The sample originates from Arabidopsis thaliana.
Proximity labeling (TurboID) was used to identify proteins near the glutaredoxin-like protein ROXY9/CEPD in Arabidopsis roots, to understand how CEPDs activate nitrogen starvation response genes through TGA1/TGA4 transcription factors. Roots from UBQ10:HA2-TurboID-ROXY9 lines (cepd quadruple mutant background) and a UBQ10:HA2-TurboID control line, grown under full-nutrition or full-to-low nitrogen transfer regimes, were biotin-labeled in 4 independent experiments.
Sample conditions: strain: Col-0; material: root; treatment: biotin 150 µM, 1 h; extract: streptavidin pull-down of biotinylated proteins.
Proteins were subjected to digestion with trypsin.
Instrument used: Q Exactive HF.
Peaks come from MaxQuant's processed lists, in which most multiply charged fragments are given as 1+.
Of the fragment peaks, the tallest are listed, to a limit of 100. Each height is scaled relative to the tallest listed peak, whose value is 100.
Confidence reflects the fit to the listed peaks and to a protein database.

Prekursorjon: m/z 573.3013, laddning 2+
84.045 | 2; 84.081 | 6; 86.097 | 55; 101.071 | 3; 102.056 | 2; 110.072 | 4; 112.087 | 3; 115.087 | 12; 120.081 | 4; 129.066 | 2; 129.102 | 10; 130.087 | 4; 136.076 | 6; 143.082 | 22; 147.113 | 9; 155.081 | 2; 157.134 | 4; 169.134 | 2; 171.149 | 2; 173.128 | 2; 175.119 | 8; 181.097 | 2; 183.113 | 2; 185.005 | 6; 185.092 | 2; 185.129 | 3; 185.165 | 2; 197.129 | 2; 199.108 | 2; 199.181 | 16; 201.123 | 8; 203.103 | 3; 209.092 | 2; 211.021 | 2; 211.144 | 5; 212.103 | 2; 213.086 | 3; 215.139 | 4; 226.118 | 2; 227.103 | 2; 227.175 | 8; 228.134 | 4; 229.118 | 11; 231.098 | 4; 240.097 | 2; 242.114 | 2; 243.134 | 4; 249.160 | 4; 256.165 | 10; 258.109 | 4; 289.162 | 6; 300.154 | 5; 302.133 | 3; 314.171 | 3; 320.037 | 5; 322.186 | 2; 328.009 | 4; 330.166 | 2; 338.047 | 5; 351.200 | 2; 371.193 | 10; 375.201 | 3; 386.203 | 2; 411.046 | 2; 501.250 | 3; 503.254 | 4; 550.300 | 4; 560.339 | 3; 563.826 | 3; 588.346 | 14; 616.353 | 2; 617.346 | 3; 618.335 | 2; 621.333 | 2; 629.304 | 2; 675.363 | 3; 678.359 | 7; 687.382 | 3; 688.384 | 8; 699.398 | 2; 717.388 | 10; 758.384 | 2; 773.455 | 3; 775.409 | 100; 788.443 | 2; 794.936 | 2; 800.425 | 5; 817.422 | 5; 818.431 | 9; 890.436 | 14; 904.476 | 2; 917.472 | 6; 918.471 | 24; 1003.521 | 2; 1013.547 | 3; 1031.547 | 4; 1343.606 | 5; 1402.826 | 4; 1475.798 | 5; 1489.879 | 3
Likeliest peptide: AALDPGAFQQK (99%)
Modified residues: none
Theoretical neutral mass: 1144.5877 Da
Precursor error: +0.3 ppm
Explained intensity: 53%
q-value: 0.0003
Order taken from the database: F8-Q10
Identified fragments: {"y1": 147.11, "y4": 550.30, "y5": 621.33, "y6": 678.36, "y7": 775.41, "y8": 890.44, "y9": 1003.52, "b2": 143.08, "b3": 256.17, "b4": 371.19, "y1-H2O": 129.10, "y1-NH3": 130.09, "y3-NH3": 386.20, "y7-NH3": 758.38, "a2": 115.09, "GA internal": 129.07, "PG internal": 155.08, "AL-CO internal": 157.13, "DP-CO internal": 185.09, "AL internal": 185.13, "LD-CO internal": 201.12, "DP internal": 213.09, "PGA internal": 226.12, "LD internal": 229.12, "ALD internal": 300.15, "PGAFQQ internal": 629.30, "Imm-Q-NH3": 84.05, "Imm-K-NH3": 84.08, "Imm-L/I": 86.10, "Imm-Q": 101.07, "Imm-F": 120.08}